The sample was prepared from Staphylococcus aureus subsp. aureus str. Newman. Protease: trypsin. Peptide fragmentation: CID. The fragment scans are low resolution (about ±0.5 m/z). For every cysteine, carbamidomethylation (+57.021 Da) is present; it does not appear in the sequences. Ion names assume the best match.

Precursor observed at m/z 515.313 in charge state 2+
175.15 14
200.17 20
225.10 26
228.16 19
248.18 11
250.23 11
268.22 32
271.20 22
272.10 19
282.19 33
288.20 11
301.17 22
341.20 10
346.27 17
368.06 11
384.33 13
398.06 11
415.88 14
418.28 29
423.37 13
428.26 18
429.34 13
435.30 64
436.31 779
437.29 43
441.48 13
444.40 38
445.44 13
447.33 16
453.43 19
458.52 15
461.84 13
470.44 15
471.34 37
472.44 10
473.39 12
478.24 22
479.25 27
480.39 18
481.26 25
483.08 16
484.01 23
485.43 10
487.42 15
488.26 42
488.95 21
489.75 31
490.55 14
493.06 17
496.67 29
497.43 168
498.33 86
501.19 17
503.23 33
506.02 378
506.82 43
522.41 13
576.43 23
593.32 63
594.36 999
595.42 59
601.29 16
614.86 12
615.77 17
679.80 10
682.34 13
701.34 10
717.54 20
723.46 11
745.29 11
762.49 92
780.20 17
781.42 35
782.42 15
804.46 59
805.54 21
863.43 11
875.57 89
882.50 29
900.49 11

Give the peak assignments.
268.22 y2, 436.31 y4, 479.25 b4, 594.36 b5, 762.49 b7, 875.57 b8, 418.28 y4-18, 576.43 b5-18, 506.02 p-18^2+, 437.29 y4 M+1, 595.42 b5 M+1

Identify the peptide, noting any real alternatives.
R[Label:13C(6)15N(4)]LAQDPALK[Label:13C(6)15N(2)]
Confidence: 99%
Competing matches: n/a

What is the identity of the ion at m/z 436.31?
The ion y4 accounts for m/z 436.31: the last 4 residues (PALK), charge 1+.

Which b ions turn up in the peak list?
b4, b5, b7 and b8.

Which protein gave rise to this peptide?
Bifunctional autolysin (atl, P0C5Z8), residues 1064 to 1072 (not unique: other genes encoding it, 15).